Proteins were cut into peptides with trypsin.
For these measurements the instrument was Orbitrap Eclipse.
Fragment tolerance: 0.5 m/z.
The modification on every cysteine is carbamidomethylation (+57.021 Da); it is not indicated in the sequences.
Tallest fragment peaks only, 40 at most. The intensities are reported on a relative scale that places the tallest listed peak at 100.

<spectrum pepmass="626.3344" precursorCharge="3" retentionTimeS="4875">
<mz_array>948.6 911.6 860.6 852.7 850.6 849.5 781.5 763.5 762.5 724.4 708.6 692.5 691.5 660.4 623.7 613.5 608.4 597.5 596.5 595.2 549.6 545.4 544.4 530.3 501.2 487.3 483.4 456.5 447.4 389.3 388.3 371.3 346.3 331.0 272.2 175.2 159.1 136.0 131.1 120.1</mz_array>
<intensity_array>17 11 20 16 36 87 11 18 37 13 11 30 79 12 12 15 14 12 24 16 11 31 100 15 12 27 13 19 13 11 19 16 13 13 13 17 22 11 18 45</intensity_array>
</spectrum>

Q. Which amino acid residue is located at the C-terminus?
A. The residue is arginine (R).

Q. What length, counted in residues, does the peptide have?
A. Residues: 18.

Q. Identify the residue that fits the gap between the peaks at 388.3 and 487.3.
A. The gap equals 99.0 and corresponds to valine (V), which has a residue mass of 99.1.

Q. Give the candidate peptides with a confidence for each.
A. {"SALNNLQSTVSAFGVVNR": "confident"}

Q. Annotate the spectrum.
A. imm. F (120.1), a2 (131.1), b2 (159.1), y1 (175.2), b3 (272.2), y6(2+) (346.3), y3-NH3 or b7(2+) (371.3), y3 (388.3), b9-H2O(2+) (456.5), y4 (487.3), y5 (544.4), y5 isotope (545.4), b11-H2O(2+) (549.6), b6 (613.5), y6 (691.5), y6 isotope (692.5), b7-NH3 (724.4), y7 (762.5), y7 isotope (763.5), y8 (849.5), y8 isotope (850.6), y9 (948.6)

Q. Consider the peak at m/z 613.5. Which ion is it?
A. m/z 613.5, ion b6, the first 6 residues (SALNNL), charge 1+.

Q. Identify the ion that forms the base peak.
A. The peak at m/z 544.4 belongs to y5, i.e. the last 5 residues (GVVNR), charge 1+.

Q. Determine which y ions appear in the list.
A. y1, y3, y4, y5, y6, y7, y8 and y9.

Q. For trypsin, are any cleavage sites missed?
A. There are none.